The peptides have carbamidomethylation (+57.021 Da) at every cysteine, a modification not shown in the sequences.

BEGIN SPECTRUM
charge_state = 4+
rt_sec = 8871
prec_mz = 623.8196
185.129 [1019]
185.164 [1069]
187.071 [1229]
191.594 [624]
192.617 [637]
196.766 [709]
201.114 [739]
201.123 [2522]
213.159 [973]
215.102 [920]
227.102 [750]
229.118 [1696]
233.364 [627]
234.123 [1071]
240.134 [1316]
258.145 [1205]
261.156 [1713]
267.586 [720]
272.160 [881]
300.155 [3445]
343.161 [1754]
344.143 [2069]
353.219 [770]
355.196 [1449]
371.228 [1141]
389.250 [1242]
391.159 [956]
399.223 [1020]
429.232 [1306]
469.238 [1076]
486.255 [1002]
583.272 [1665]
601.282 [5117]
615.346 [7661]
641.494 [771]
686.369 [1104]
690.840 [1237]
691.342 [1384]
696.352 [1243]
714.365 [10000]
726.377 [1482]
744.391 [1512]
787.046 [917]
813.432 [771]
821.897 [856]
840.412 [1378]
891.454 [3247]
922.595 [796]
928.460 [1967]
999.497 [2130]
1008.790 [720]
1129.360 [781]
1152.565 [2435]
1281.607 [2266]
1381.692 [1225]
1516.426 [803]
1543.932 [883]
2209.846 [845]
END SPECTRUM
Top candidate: KELDDLVDAIVENFFEPEKNK
Certainty: 99%
Not ruled out: -
Mods: none | Calculated mass: 2491.2482 Da | Matched intensity: 83% | Bond coverage: 16 of 20 | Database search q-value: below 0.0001
What each peak is:
y2: 261.156
y3: 389.250
y5: 615.346
y6: 744.391
y7: 891.454
y9: 1152.565
y10: 1281.607
y11^2+: 690.840
y14^2+: 840.412
b2: 258.145
b3: 371.228
b4: 486.255
b5: 601.282
b6: 714.365
b7: 813.432
b8: 928.460
b9: 999.497
y6-H2O: 726.377
b2-H2O: 240.134
b3-H2O: 353.219
b5-H2O: 583.272
b6-H2O: 696.352
a6: 686.369
int. AI: 185.129
int. LV-CO: 185.164
int. DA: 187.071
int. LD-CO: 201.123
int. LV: 213.159
int. VD: 215.102
int. EP: 227.102
int. LD: 229.118
int. DAI: 300.155
int. VEN: 343.161
int. LDD: 344.143
int. PEK: 355.196
int. ENF: 391.159
int. LVDA: 399.223
int. PEKN: 469.238
y11^2+ iso1: 691.342

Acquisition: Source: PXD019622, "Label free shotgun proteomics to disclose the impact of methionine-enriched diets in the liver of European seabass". The sample is from Dicentrarchus labrax. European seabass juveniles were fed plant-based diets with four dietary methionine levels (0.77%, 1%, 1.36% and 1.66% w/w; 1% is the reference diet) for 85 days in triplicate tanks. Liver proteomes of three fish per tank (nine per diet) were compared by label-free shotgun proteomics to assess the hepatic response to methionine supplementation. The peptides come from proteins digested with trypsin. Mass spectrometer: Q Exactive.